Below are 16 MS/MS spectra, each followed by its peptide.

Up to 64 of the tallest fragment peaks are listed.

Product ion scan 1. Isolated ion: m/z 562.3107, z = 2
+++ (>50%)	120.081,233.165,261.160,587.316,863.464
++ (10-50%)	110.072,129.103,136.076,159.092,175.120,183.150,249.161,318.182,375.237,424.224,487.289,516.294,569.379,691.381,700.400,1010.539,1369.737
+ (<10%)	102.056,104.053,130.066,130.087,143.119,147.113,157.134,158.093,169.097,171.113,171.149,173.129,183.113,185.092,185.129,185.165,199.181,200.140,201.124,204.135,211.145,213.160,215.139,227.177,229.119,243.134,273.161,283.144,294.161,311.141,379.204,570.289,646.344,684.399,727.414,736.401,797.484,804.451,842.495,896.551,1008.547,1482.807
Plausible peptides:
  IFYIPDLSR [0.99]
Modifications: none | Calculated monoisotopic mass: 1122.6073 Da | Explained intensity: 66% | Cleavages seen: 6 of 8 | Source protein: Uncharacterized protein (Tb06.28P18.610, Q585N9)
What each peak is:
175.120 y1
375.237 y3
587.316 y5
294.161 y5++
700.400 y6
863.464 y7
1010.539 y8
261.160 b2
424.224 b3
158.093 y1-NH3
570.289 y5-NH3
233.165 a2
173.129 int(LS-CO)
183.113 int(LS-H2O)
183.150 int(IP-CO)
201.124 int(LS)
211.145 int(IP)
229.119 int(DL)
283.144 int(FY-CO)
311.141 int(FY)
120.081 imm F
136.076 imm Y

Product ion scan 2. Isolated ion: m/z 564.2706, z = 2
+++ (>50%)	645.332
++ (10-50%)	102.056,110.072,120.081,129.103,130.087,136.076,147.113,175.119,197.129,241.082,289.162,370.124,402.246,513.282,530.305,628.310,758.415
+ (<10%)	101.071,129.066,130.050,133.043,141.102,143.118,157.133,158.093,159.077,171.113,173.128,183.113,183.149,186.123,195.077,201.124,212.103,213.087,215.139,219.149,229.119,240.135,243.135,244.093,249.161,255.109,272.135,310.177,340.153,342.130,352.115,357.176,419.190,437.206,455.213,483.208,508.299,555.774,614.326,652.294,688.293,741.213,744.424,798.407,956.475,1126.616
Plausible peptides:
  [Gln->pyro-Glu]-QEEIDQLNR [0.99]
Modifications: cyclisation to pyroglutamate on the N-terminus | Calculated monoisotopic mass: 1126.5255 Da | Explained intensity: 61% | Cleavages seen: 7 of 8 | Source protein: Uncharacterized protein (Tb06.30P15.360, Q586H9)
What each peak is:
175.119 y1
289.162 y2
402.246 y3
530.305 y4
645.332 y5
758.415 y6
241.082 b2
370.124 b3
483.208 b4
158.093 y1-NH3
272.135 y2-NH3
513.282 y4-NH3
628.310 y5-NH3
352.115 b3-H2O
213.087 a2
342.130 a3
455.213 a4
201.124 int(ID-CO)
215.139 int(EI-CO)
229.119 int(ID)
243.135 int(EI)
244.093 int(DQ)
357.176 int(IDQ)
101.071 imm Q
102.056 imm E

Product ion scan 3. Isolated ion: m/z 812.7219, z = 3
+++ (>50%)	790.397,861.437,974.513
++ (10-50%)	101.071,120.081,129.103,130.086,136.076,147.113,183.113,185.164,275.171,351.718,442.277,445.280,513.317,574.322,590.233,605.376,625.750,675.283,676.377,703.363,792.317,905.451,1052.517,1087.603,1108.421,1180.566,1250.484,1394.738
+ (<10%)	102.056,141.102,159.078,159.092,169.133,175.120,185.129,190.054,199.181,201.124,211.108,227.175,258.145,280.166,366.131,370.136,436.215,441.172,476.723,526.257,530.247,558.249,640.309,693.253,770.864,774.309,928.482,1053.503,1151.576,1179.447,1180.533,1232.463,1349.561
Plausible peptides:
  TTDC[Carbamidomethyl]SQVSDGGAAVILASEEGLQK [0.99]
Modifications: carbamidomethylation on C4 | Calculated monoisotopic mass: 2435.1486 Da | Explained intensity: 56% | Cleavages seen: 14 of 23 | Source protein: propanoyl-CoA C-acyltransferase (Tb08.26A17.500, Q57XD5)
What each peak is:
147.113 y1
275.171 y2
445.280 y4
574.322 y5
703.363 y6
790.397 y7
861.437 y8
974.513 y9
1087.603 y10
693.253 b6
792.317 b7
1108.421 b11
1179.447 b12
1250.484 b13
1349.561 b14
129.103 y1-H2O
130.086 y1-NH3
258.145 y2-NH3
774.309 b7-H2O
1232.463 b13-H2O
159.078 int(AS)
185.129 int(LA)
199.181 int(IL-CO)
227.175 int(IL)
101.071 imm Q
102.056 imm E

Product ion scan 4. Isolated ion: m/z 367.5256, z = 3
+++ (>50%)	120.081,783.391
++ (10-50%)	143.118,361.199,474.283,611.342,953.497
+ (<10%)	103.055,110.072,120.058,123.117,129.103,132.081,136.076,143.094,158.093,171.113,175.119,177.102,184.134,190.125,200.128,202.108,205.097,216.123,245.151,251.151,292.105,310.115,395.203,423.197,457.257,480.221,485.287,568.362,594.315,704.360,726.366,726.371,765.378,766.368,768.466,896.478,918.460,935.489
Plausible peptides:
  FGIGDHLWR [0.99]
Modifications: none | Calculated monoisotopic mass: 1099.5563 Da | Explained intensity: 84% | Cleavages seen: 8 of 8 | Source protein: BTB domain-containing protein (Tb09.160.0600, Q38FX9)
What each peak is:
175.119 y1
361.199 y2
474.283 y3
611.342 y4
726.366 y5
783.391 y6
896.478 y7
953.497 y8
205.097 b2
158.093 y1-NH3
457.257 y3-NH3
594.315 y4-NH3
765.378 y6-H2O
766.368 y6-NH3
935.489 y8-H2O
177.102 a2
143.118 int(GI-CO)
171.113 int(GI)
251.151 int(HL)
310.115 int(GDH)
423.197 int(IGDH)
110.072 imm H
120.081 imm F

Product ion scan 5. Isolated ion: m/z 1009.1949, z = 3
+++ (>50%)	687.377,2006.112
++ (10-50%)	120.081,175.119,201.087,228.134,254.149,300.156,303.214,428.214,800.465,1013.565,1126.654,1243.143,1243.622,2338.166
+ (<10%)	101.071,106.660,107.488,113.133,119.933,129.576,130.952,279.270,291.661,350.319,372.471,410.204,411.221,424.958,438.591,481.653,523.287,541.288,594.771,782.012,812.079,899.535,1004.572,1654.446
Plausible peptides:
  EAVQLFC[Carbamidomethyl]GDPALEGIDALLNVLPATDKR [0.90]
Modifications: carbamidomethylation on C7 | Calculated monoisotopic mass: 3024.5590 Da | Explained intensity: 77% | Cleavages seen: 13 of 27 | Source protein: U5 small nuclear ribonucleoprotein component, putative (Tb11.01.7080, Q381P2)
What each peak is:
175.119 y1
303.214 y2
687.377 y6
800.465 y7
899.535 y8
1013.565 y9
1126.654 y10
2006.112 y19
2338.166 y22
1243.143 y23++
201.087 b2
300.156 b3
428.214 b4
541.288 b5
410.204 b4-H2O
523.287 b5-H2O
228.134 int(VQ)
411.221 int(PALE)
101.071 imm Q
120.081 imm F

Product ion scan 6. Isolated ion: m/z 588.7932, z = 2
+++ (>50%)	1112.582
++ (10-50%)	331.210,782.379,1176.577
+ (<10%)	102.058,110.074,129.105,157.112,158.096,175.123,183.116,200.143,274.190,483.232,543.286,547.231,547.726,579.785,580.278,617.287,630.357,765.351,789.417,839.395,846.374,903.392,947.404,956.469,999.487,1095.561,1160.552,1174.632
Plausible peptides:
  RM[Oxidation]AGDLADGVR [0.90]
Modifications: oxidation on M2 | Calculated monoisotopic mass: 1175.5717 Da | Explained intensity: 38% | Cleavages seen: 3 of 10 | Source protein: Acetyl-CoA carboxylase, putative (Tb08.10K10.720, Q57YR7)
What each peak is:
274.190 y2
331.210 y3
630.357 y6
547.231 b5
846.374 b8
903.392 b9
483.232 b5-CH4SO
782.379 b8-CH4SO
839.395 b9-CH4SO
579.785 precursor-H2O++
580.278 precursor-NH3++
1176.577 precursor

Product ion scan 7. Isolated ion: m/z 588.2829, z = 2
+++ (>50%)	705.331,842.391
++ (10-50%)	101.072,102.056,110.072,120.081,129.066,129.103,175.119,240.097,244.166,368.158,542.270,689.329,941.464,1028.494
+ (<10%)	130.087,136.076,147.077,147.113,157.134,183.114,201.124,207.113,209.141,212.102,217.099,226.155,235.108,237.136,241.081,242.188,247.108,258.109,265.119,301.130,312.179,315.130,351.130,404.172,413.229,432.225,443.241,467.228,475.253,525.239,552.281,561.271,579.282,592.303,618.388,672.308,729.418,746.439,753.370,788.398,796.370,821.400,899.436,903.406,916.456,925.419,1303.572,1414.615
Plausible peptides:
  FSVHYETHR [0.99]
Modifications: none | Calculated monoisotopic mass: 1174.5520 Da | Explained intensity: 57% | Cleavages seen: 8 of 8
What each peak is:
175.119 y1
312.179 y2
413.229 y3
542.270 y4
705.331 y5
842.391 y6
941.464 y7
1028.494 y8
235.108 b2
525.239 y4-NH3
217.099 b2-H2O
207.113 a2
579.282 precursor-H2O++
209.141 int(VH-CO)
237.136 int(VH)
301.130 int(HY)
368.158 int(ETH)
102.056 imm E
110.072 imm H
120.081 imm F
136.076 imm Y

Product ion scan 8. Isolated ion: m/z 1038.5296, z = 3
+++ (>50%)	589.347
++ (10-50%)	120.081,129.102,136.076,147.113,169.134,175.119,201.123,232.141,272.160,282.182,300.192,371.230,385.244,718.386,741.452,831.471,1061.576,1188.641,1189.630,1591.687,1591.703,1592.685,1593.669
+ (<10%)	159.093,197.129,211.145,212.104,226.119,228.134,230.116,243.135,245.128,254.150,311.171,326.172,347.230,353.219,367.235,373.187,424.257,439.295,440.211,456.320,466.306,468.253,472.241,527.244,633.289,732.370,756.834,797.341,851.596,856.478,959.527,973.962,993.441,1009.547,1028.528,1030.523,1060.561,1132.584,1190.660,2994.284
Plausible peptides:
  GSVDINAGEGGLTSPIEQSLGATQLEPFIGR [0.90]
Modifications: none | Calculated monoisotopic mass: 3112.5677 Da | Explained intensity: 37% | Cleavages seen: 8 of 30 | Source protein: Chaperone protein DnaJ, putative (Tb08.28A12.330, Q57WJ9)
What each peak is:
175.119 y1
232.141 y2
589.347 y5
718.386 y6
831.471 y7
959.527 y8
1188.641 y11
472.241 b5
226.119 b3-H2O
228.134 int(GGL)
254.150 int(GLT-H2O)
272.160 int(GLT)
120.081 imm F

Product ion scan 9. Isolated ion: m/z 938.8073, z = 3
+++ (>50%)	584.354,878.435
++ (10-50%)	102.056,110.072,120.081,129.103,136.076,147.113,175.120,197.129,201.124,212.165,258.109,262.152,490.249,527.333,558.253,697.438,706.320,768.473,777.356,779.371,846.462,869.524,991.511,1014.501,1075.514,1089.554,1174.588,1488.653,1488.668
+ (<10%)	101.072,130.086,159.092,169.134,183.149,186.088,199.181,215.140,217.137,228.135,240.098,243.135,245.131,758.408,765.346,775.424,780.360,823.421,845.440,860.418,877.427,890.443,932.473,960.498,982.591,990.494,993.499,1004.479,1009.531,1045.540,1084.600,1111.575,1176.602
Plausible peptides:
  DLGSGQPLLQSM[Oxidation]ALNVVANIASEPMSR [0.90]
Modifications: oxidation on M12 | Calculated monoisotopic mass: 2813.4052 Da | Explained intensity: 23% | Cleavages seen: 11 of 26 | Source protein: AP-1 complex subunit gamma (Tb04.5E12.910, Q580A4)
What each peak is:
175.120 y1
262.152 y2
490.249 y4
706.320 y6
777.356 y7
890.443 y8
1004.479 y9
1075.514 y10
1174.588 y11
558.253 b6
1009.531 b10
991.511 b10-H2O
201.124 a2
101.072 imm Q
102.056 imm E

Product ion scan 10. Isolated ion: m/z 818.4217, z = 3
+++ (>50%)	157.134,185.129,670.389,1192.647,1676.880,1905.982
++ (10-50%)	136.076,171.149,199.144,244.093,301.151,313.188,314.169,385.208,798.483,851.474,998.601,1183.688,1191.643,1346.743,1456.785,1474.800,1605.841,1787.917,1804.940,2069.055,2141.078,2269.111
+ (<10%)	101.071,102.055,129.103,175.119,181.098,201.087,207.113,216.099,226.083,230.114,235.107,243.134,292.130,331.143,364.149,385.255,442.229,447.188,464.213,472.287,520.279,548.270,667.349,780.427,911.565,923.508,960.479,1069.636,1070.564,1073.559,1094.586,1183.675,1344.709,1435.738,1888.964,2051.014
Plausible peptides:
  ALEAYTQAMQYNASLKPTSPIR [0.99]
Modifications: none | Calculated monoisotopic mass: 2452.2420 Da | Explained intensity: 74% | Cleavages seen: 18 of 21 | Source protein: 14-3-3-like protein, putative (Tb11.02.4700, Q384Y3)
What each peak is:
175.119 y1
385.255 y3
472.287 y4
670.389 y6
798.483 y7
911.565 y8
998.601 y9
1069.636 y10
1183.675 y11
1346.743 y12
1474.800 y13
1605.841 y14
1676.880 y15
1804.940 y16
1905.982 y17
2069.055 y18
2269.111 y20
185.129 b2
314.169 b3
385.208 b4
548.270 b5
1456.785 y13-H2O
1787.917 y16-NH3
1888.964 y17-NH3
157.134 a2
520.279 a5
201.087 int(EA)
207.113 int(AY-CO)
230.114 int(TQ)
235.107 int(AY)
243.134 int(LE)
292.130 int(QY)
301.151 int(TQA)
331.143 int(QAM)
364.149 int(EAY)
464.213 int(AYTQ)
101.071 imm Q
102.055 imm E
136.076 imm Y

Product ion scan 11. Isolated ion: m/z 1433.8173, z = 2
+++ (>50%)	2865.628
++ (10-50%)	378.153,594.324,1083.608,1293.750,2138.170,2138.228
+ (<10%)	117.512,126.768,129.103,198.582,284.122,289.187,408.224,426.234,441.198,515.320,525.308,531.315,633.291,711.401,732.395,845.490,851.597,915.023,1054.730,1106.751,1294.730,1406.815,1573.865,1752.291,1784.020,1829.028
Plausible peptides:
  SVGSLVSVPVIHGEVLPLPGELGVIEAAK [0.90]
Modifications: none | Calculated monoisotopic mass: 2865.6215 Da | Explained intensity: 34% | Cleavages seen: 7 of 28 | Source protein: Amidinotransferase (Tb04.2L9.440, Q581V1)
What each peak is:
289.187 y3
531.315 y5
1083.608 y11
1293.750 y13
1406.815 y14
1829.028 y18
915.023 y18++
2138.228 y21
1573.865 b16
1784.020 b18
129.103 y1-H2O
426.234 b5-H2O
525.308 b6-H2O
711.401 b8-H2O

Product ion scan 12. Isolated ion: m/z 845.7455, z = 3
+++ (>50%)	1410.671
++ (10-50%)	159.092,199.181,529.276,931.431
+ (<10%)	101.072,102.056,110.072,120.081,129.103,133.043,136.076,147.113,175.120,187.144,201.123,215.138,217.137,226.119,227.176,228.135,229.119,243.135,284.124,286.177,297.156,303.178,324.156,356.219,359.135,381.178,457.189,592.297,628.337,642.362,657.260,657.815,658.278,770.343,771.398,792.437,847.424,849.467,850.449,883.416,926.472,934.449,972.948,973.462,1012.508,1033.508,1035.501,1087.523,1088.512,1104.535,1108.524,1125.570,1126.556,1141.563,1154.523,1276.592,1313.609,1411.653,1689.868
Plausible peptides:
  LLELPQAC[Carbamidomethyl]AEPPEGVC[Carbamidomethyl]ELPQER [0.90]
Modifications: carbamidomethylation on C8 and carbamidomethylation on C16 | Calculated monoisotopic mass: 2534.2145 Da | Explained intensity: 59% | Cleavages seen: 10 of 21 | Source protein: mitogen-activated protein kinase kinase (Tb11.02.4530, Q385A0)
What each peak is:
175.120 y1
529.276 y4
642.362 y5
771.398 y6
931.431 y7
1087.523 y9
1313.609 y11
1410.671 y12
227.176 b2
356.219 b3
1125.570 b10
199.181 a2
215.138 int(LE-CO)
226.119 int(PQ)
243.135 int(LE)
284.124 int(PEG)
297.156 int(PQA)
324.156 int(EPP)
381.178 int(PPEG)
457.189 int(PQAC[Carbamidomethyl])
101.072 imm Q
102.056 imm E
133.043 imm C(cam)

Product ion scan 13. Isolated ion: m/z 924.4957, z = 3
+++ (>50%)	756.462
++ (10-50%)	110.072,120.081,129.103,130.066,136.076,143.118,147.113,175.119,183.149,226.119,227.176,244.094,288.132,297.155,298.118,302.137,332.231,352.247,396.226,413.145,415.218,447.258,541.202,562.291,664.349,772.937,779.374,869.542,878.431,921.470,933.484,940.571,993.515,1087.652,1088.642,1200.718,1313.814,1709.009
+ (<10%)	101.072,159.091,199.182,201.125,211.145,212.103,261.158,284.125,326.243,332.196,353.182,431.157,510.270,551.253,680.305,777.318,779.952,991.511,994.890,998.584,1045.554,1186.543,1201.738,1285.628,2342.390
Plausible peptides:
  EWDQFAATNPQAVILFALPIVDGKK [0.99]
Modifications: none | Calculated monoisotopic mass: 2770.4694 Da | Explained intensity: 58% | Cleavages seen: 12 of 24 | Source protein: adenylate cyclase (Tb07.2F2.260, Q57VK6)
What each peak is:
147.113 y1
332.231 y3
447.258 y4
756.462 y7
869.542 y8
940.571 y9
1087.652 y10
1200.718 y11
1313.814 y12
1709.009 y16
431.157 b3
777.318 b6
129.103 y1-H2O
298.118 b2-H2O
413.145 b3-H2O
541.202 b4-H2O
288.132 a2
183.149 int(LP-CO)
199.182 int(IL-CO)
211.145 int(LP)
212.103 int(NP)
226.119 int(PQ)
227.176 int(IL)
244.094 int(DQ)
261.158 int(LF)
297.155 int(PQA)
326.243 int(VIL)
332.196 int(LFA)
396.226 int(PQAV)
101.072 imm Q
120.081 imm F
159.091 imm W

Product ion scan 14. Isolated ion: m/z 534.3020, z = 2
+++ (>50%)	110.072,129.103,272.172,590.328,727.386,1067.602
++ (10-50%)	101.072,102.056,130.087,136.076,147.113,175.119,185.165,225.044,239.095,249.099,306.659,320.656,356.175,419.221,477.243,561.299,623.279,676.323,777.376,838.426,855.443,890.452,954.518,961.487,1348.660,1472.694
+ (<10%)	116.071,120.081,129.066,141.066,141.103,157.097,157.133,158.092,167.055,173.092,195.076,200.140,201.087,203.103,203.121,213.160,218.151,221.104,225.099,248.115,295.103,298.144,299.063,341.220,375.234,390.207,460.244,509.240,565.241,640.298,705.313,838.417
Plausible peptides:
  IVQHLSTGGR [0.99]
Modifications: none | Calculated monoisotopic mass: 1066.5883 Da | Explained intensity: 44% | Cleavages seen: 7 of 9 | Source protein: very-long-chain (3R)-3-hydroxyacyl-CoA dehydratase (Tb10.406.0290, Q389R7)
What each peak is:
175.119 y1
390.207 y4
477.243 y5
590.328 y6
727.386 y7
855.443 y8
954.518 y9
213.160 b2
341.220 b3
158.092 y1-NH3
838.417 y8-NH3
419.221 y8-H2O++
185.165 a2
1067.602 precursor
101.072 imm Q
110.072 imm H

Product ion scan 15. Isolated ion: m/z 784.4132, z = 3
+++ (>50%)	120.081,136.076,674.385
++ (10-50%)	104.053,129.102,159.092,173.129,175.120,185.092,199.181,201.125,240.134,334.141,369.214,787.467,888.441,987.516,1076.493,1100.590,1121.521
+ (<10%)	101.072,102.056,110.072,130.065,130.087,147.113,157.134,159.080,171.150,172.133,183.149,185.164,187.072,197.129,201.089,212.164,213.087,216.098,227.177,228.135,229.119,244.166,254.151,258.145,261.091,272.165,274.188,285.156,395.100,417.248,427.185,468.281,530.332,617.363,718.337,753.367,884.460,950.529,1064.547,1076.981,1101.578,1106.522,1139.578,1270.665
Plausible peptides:
  ASVMELGTLLGNTNYLGSIIER [0.90]
Modifications: none | Calculated monoisotopic mass: 2350.2202 Da | Explained intensity: 39% | Cleavages seen: 8 of 21 | Source protein: Dynein heavy chain, putative (Tb03.27F10.490, Q57WX6)
What each peak is:
175.120 y1
417.248 y3
530.332 y4
617.363 y5
674.385 y6
787.467 y7
950.529 y8
258.145 b3
240.134 b3-H2O
884.460 b9-H2O
285.156 int(LGN)
102.056 imm E
104.053 imm M
136.076 imm Y

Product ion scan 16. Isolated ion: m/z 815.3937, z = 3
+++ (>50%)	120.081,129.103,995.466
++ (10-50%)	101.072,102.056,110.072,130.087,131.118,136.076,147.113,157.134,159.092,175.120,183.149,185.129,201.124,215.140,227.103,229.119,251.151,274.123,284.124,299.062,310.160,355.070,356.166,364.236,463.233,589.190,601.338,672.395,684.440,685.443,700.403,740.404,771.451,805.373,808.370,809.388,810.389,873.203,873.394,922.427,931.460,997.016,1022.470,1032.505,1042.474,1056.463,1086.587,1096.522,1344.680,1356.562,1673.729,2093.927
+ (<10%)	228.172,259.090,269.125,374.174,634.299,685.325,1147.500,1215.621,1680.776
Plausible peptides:
  VKELMVAPEGM[Oxidation]FTGQSM[Oxidation]LC[Carbamidomethyl]GVK [0.90]
Modifications: oxidation on M11, oxidation on M17 and carbamidomethylation on C19 | Calculated monoisotopic mass: 2443.1619 Da | Explained intensity: 44% | Cleavages seen: 9 of 21 | Source protein: 60S ribosomal protein L2, putative (Tb05.28F8.80, Q57W56)
What each peak is:
147.113 y1
463.233 y4
810.389 y7
995.466 y9
1096.522 y10
1673.729 y15
922.427 y17++
228.172 b2
601.338 b5
700.403 b6
771.451 b7
129.103 y1-H2O
130.087 y1-NH3
1680.776 y16-CH4SO
809.388 precursor-H2O+++
284.124 int(PEG)
356.166 int(ELM-H2O)
374.174 int(ELM)
101.072 imm Q
102.056 imm E
120.081 imm F

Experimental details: Organism(s): Trypanosoma brucei. Digest: trypsin. MS instrument: Q Exactive. Fragments with a clear isotope pattern were recalculated as singly charged ions.